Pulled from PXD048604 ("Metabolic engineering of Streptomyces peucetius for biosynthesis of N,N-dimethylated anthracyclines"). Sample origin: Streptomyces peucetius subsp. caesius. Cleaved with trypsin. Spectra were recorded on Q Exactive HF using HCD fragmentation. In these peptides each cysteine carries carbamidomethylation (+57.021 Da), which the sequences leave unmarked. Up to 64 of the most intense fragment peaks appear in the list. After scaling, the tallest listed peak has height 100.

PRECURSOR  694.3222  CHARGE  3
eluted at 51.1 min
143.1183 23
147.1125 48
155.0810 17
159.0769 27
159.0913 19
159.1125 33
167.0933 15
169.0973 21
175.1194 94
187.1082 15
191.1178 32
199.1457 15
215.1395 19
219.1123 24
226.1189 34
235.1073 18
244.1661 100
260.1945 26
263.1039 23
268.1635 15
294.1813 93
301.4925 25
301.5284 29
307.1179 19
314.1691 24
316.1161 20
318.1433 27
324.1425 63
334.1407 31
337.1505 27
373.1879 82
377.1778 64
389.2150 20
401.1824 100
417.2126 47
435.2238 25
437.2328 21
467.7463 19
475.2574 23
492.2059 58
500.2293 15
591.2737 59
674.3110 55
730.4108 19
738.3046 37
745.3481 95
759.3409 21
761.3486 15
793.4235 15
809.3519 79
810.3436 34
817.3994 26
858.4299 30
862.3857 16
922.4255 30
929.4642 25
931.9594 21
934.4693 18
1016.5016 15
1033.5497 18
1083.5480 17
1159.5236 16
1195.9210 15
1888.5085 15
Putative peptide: ASFDAELAEGPALAM[+15.9949]VDSDR, 90%
Mods: oxidation on M15; Chemical formula: C87H137N23O34S; Error: +1.4 ppm; Share of listed intensity explained: 37%; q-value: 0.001; Order not fixed by the main ion series: A1-S2, F3-A5, E6-L7, A8-A12, V16-D17, S18-D19
Ion assignments:
- y(7)-64, 745.3481
- y(1), 175.1194
- y(7), 809.3519
- y(3), 377.1778
- y(5), 591.2737
- b(5), 492.2059
- y(13)^2+, 674.3110
- y(6), 738.3046
- internal-GPA, 226.1189
- internal-FDA, 334.1407
- y(8)-64, 858.4299
- y(8), 922.4255
- b(2), 159.0769
- y(9)-64, 929.4642
- internal-AEL, 314.1691
- internal-DAE, 316.1161
- y(11)-64, 1083.5480
- b(12), 1159.5236